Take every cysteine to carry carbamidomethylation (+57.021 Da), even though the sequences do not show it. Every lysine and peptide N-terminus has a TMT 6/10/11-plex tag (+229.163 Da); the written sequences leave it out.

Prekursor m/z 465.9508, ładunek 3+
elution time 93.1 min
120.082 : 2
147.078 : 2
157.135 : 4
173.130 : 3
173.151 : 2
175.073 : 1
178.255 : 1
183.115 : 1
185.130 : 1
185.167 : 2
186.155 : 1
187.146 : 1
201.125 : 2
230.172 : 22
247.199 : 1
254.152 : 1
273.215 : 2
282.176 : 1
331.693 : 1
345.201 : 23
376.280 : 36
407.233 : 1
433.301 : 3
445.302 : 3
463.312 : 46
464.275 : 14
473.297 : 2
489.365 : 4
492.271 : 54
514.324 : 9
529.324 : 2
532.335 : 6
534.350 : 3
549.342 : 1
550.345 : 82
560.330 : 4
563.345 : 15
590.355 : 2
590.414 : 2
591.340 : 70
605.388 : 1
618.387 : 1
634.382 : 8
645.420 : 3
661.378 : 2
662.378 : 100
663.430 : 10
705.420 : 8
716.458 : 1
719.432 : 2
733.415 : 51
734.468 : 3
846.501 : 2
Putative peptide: DFVAALSSK
Probability correct: 99%
PTMs: only the fixed ones
Elemental formula: C58[13C]8H108N12[15N]2O18
Precursor mass error: +9.3 ppm
Matched intensity: 91%
Bonds covered: 8 of 8
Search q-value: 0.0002
Protein match: Formiminotransferase-cyclodeaminase (Dhaf_0556, B8FUX7)
Protein positions: 8-16
Taxon: Desulfitobacterium hafniense
Neutral mass: 1394.831 Da
Interpreted peaks: 120.082 imm. F | 147.078 SS-28 internal | 157.135 AL-28 internal | 173.130 LS-28 internal | 175.073 SS internal | 183.115 LS-18 internal | 185.130 AL internal | 201.125 LS internal | 230.172 intact tag | 345.201 b1 | 376.280 y1 | 445.302 y2-18 | 463.312 y2 | 464.275 a2 | 492.271 b2 | 532.335 y3-18 | 550.345 y3 | 563.345 a3 | 591.340 b3 | 634.382 a4 | 645.420 y4-18 | 662.378 b4 | 663.430 y4 | 705.420 a5 | 716.458 y5-18 | 733.415 b5 | 734.468 y5 | 846.501 b6

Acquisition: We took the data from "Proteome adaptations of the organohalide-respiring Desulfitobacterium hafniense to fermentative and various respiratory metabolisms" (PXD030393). This one is from Desulfitobacterium hafniense DCB-2. The sample was digested using trypsin. MS2 spectra: HCD, acquired on Orbitrap Fusion Lumos.